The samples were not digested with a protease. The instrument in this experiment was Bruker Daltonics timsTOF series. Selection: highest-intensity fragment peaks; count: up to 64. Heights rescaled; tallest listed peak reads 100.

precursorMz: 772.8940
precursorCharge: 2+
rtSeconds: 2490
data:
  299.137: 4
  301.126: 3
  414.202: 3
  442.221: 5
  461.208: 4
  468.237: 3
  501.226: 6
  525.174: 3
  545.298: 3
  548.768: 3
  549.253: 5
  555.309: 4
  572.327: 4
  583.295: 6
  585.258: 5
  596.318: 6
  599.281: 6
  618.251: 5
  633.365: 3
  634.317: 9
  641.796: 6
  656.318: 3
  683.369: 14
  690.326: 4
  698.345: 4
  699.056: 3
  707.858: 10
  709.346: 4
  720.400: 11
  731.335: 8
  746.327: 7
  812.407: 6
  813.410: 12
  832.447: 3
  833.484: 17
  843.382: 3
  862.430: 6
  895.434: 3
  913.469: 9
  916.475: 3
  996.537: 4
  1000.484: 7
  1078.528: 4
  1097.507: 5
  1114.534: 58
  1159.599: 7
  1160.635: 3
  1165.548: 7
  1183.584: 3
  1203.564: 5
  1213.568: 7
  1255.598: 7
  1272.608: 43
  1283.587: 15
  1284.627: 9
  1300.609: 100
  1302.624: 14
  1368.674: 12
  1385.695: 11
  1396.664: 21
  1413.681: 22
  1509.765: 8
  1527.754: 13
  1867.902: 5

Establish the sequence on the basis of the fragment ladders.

The neutral mass calculated from the precursor m/z 772.8940 and charge 2+ is 1543.773 Da.

Starting from a proton (1.007), the b series reads from the N-terminus:
b? 442.221: +441.214 = a gap, left open
b? 555.309: +113.088 = L/I
b? 683.369: +128.060 = Q
b? 812.407: +129.038 = E
b? 913.469: +101.062 = T
b? 1000.484: +87.015 = S
b? 1114.534: +114.050 = N
b? 1300.609: +186.075 = W
b? 1413.681: +113.072 = L/I
The whole peptide (MH+ - H2O) lies 113.09 above the last b ion, matching L/I

These steps get as far as {441.214}LQETSNWLL, leaving the gaps open. L is written for L/I.

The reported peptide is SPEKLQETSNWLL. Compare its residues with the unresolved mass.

441.214: SPEK, 441.222 by calculation
Total: 1543.788 Da calculated, 1543.773 Da from the precursor.

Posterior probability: 99%
Fragment ions: 301.126 [NW internal], 442.221 [b4], 545.298 [y4], 548.768 [b10-H2O^2], 549.253 [b10-NH3^2], 555.309 [b5], 641.796 [b11-H2O^2], 683.369 [b6], 698.345 [b12-H2O^2], 812.407 [b7], 862.430 [y7], 895.434 [b8-H2O], 913.469 [b8], 1000.484 [b9], 1097.507 [b10-NH3], 1114.534 [b10], 1272.608 [a11], 1283.587 [b11-NH3], 1300.609 [b11], 1385.695 [a12], 1396.664 [b12-NH3], 1413.681 [b12]